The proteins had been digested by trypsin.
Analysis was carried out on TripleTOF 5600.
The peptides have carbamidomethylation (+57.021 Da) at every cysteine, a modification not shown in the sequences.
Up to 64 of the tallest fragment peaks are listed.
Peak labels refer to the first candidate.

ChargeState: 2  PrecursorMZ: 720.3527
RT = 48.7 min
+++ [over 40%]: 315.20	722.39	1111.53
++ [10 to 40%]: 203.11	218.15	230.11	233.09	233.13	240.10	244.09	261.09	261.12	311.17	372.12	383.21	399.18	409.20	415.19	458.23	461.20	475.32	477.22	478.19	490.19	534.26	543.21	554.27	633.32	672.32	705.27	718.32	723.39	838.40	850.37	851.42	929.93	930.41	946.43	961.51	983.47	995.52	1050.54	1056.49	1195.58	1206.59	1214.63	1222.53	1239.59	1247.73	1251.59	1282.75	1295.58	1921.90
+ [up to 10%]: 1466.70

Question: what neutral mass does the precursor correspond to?
Neutral mass = 2 × (m/z − 1.00728) = 1438.691 Da.

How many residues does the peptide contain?
It has 12 residues.

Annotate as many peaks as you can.
y2: 218.15
b3-H2O: 311.17
y3: 315.20
b4: 458.23
y6: 722.39
y7: 851.42
y9: 1111.53
b10: 1222.53
y10: 1239.59

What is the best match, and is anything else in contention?
1. VTQEMEPYFPAK, probability 99%

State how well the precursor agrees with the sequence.
The calculated m/z comes out at 720.3474, for an error of +7.4 ppm.

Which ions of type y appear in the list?
y2, y3, y6, y7, y9 and y10.

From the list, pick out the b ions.
b4 and b10.

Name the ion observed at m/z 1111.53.
At m/z 1111.53 the ion is y9, which denotes the last 9 residues (EMEPYFPAK), charge 1+.